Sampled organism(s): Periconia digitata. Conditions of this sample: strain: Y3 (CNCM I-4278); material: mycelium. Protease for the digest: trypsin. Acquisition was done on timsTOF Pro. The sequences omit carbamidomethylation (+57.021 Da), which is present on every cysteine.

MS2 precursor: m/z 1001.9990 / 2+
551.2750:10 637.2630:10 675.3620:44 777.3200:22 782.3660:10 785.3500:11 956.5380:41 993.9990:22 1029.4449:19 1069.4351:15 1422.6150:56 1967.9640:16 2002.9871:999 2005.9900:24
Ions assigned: 675.36 = y6, 956.54 = y9, 551.28 = b5-18, 1029.44 = b9-18, 2002.99 = prec
Sequences that fit:
- EPLQTSEDFPAISQAEIK: low, 60%